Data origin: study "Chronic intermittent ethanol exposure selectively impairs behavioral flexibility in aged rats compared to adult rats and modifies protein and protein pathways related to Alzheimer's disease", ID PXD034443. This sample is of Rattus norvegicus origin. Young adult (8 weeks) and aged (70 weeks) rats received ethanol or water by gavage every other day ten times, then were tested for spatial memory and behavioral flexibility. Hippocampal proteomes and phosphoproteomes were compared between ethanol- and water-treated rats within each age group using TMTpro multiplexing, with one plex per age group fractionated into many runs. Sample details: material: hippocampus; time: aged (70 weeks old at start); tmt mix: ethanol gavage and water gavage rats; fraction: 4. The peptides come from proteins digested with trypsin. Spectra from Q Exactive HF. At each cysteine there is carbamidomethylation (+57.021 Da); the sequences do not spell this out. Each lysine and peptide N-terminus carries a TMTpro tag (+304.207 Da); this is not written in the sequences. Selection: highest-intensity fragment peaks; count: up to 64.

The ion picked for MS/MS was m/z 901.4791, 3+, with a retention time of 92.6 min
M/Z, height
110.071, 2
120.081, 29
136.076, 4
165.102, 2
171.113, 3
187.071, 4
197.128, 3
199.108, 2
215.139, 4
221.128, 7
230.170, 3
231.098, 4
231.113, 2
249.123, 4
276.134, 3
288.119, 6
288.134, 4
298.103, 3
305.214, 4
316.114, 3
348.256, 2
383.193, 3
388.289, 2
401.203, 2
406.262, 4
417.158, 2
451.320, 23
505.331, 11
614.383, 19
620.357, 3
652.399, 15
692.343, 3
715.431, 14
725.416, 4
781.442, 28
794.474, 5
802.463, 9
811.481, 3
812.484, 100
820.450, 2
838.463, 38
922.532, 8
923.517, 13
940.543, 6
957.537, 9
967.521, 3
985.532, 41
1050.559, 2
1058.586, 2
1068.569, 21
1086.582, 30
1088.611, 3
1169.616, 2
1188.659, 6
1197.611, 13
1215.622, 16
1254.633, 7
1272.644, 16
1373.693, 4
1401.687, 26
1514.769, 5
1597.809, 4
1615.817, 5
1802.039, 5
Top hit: TVFEGFTEGEITFQPTYK
Certainty: 99%
Precursor error: +0.7 ppm
Intensity explained: 91%
Backbone bonds with an ion: 17 of 17
Organism: Rattus norvegicus
Measured neutral mass: 2701.415 Da
Explained peaks:
m/z 451.320: y1
m/z 614.383: y2
m/z 715.431: y3
m/z 812.484: y4
m/z 940.543: y5
m/z 1188.659: y7
m/z 406.262: b1
m/z 505.331: b2
m/z 652.399: b3
m/z 781.442: b4
m/z 838.463: b5
m/z 985.532: b6
m/z 1086.582: b7
m/z 1215.622: b8
m/z 1272.644: b9
m/z 1401.687: b10
m/z 1514.769: b11
m/z 1615.817: b12
m/z 794.474: y4-H2O
m/z 922.532: y5-H2O
m/z 923.517: y5-NH3
m/z 820.450: b5-H2O
m/z 967.521: b6-H2O
m/z 1068.569: b7-H2O
m/z 1197.611: b8-H2O
m/z 1254.633: b9-H2O
m/z 1597.809: b12-H2O
m/z 957.537: a6
m/z 1058.586: a7
m/z 1373.693: a10
m/z 171.113: PT-CO internal
m/z 187.071: EG internal
m/z 197.128: IT-H2O internal
m/z 199.108: PT internal
m/z 215.139: IT internal
m/z 221.128: FT-CO internal
m/z 231.098: TE internal
m/z 231.113: FT-H2O internal
m/z 249.123: FT internal
m/z 276.134: FQ internal
m/z 288.119: TEG internal
m/z 298.103: EGE-H2O internal
m/z 316.114: EGE internal
m/z 401.203: GEIT internal
m/z 120.081: F immonium
m/z 136.076: Y immonium
m/z 305.214: cleaved tag